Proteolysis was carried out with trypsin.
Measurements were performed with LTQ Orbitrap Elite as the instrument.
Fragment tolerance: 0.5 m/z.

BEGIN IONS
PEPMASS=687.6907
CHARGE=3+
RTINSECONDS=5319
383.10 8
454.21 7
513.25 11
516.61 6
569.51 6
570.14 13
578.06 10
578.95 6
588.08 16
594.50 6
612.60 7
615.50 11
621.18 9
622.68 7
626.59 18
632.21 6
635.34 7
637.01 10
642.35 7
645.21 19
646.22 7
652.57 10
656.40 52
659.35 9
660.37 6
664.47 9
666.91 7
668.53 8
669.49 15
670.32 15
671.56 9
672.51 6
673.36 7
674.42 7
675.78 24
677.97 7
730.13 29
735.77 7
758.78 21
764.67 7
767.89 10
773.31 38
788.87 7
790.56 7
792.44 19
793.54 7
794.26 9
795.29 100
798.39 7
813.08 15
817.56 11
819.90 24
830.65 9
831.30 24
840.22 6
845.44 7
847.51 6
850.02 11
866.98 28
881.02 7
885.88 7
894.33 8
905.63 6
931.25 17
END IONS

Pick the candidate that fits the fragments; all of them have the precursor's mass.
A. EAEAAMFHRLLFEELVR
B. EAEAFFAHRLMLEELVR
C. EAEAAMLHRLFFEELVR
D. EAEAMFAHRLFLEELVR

Selected: A, EAEAAMFHRLLFEELVR.

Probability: 0.99
Labelled peaks:
454.21 → b5-H2O
513.25 → b9-H2O++
588.08 → y9++
621.18 → y15+++
635.34 → b11++
645.21 → y5
646.22 → y5 isotope
656.40 → y10++
730.13 → y11++
773.31 → b13++
792.44 → y6
793.54 → y6 isotope
795.29 → y12++
831.30 → y13++
894.33 → b15++
905.63 → y7
931.25 → y15++